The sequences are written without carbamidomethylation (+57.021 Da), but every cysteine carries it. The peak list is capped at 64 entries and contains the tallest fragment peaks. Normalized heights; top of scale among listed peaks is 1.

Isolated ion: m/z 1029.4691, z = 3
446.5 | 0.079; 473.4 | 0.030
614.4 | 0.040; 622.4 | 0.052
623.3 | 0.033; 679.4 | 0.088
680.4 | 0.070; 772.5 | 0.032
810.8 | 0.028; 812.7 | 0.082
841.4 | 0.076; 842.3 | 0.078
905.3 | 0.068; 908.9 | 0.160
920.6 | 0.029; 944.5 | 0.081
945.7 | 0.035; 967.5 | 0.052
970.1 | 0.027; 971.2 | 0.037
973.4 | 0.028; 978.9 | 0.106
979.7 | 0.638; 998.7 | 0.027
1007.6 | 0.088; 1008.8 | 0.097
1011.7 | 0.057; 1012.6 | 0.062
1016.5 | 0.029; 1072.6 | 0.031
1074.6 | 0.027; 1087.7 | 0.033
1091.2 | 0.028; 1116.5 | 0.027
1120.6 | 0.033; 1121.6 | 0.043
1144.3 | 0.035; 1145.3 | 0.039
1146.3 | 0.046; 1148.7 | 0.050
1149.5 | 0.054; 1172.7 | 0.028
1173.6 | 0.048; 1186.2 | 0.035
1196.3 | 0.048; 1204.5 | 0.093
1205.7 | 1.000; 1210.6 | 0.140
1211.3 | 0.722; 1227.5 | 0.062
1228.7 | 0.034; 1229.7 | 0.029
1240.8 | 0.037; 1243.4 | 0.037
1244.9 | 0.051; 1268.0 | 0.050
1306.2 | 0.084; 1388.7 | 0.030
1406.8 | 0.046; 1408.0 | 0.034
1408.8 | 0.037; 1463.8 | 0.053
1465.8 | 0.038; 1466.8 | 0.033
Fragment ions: b8 679.4, y17++ 812.7, y10 944.5, y10 13C 945.7, b21++ or y20++ 978.9, b12 1074.6, b24++ 1120.6, y25++ 1204.5, y13-NH3 1210.6, y13 1227.5, y13 13C 1228.7, b29++ 1306.2, b15-H2O 1388.7, b15 1406.8, b15 13C 1408.0, b16 1463.8
First choice: GLP(+15.99)GPP(+15.99)GAP(+15.99)GPQGFQGP(+15.99)PGEPGEPGGSGP(+15.99)M(+15.99)GPR, 0.15; GLPGP(+15.99)P(+15.99)GAP(+15.99)GPQGFQGPP(+15.99)GEPGEPGGSGP(+15.99)M(+15.99)GPR, 0.15
The site of the modification is ambiguous.
Precursor neutral mass: 3085.385 Da

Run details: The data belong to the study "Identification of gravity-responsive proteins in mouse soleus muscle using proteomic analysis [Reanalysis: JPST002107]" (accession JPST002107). organism=Mus musculus. Sample conditions: strain: C57BL/6J; material: soleus muscle; treatment: hypergravity. Enzymatic digestion was performed using trypsin. Acquired on LTQ Orbitrap Elite. The fragment scans are low resolution (about ±0.5 m/z).